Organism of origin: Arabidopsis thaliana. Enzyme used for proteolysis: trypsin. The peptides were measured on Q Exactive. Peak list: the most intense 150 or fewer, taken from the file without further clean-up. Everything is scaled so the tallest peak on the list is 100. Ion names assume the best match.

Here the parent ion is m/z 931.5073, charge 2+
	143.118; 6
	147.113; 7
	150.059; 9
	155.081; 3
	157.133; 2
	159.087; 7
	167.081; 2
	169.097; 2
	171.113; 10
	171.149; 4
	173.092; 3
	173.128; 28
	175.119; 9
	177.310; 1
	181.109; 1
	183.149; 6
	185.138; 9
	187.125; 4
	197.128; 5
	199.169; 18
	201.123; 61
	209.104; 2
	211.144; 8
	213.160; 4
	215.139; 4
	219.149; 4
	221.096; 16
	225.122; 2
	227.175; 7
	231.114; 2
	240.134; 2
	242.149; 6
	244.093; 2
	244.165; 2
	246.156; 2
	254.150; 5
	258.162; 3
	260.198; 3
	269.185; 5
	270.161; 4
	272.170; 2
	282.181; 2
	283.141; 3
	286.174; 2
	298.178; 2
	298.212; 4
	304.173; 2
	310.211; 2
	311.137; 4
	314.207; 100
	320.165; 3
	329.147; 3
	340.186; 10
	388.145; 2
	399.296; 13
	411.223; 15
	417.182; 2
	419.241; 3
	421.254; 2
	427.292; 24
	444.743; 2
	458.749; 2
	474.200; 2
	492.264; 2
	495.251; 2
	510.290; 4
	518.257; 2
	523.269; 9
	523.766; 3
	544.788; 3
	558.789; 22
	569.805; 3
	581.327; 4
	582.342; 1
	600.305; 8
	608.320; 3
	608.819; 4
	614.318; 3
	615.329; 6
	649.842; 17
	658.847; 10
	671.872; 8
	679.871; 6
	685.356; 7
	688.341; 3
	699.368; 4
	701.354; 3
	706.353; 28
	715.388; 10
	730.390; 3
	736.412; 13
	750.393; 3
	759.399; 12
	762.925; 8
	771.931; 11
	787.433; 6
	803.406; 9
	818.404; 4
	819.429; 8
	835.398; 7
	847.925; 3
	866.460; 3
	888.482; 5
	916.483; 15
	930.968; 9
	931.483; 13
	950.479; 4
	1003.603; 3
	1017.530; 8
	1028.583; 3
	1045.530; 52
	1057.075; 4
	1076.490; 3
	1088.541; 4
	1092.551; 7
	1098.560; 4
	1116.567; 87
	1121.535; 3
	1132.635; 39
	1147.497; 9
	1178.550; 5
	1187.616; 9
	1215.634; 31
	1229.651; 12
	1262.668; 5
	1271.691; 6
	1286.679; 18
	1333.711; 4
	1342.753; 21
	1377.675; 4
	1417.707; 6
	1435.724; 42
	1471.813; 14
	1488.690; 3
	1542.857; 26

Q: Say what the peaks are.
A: y1 +M = 150.059; y2 +A = 221.096; y3 +V = 320.165; y14 = 1435.724; b2 +TV = 201.123; b3 +L = 314.207; b4 +I = 427.292; b10 = 1003.603; b11 +E = 1132.635; b14 +PLE = 1471.813; b14^2+ = 736.412; b15 +A = 1542.857; b15^2+ = 771.931; y14-H2O = 1417.707; b15-H2O^2+ = 762.925; a2 = 173.128; a4 = 399.296; internal AVA = 242.149; internal PIA = 282.181; internal EPL = 340.186; internal PLEA = 411.223; internal PIAH = 419.241; internal PLEAV = 510.290; internal PLEAVA = 581.327

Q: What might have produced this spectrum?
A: TVLIPIAHGTEPLEAVAM - firm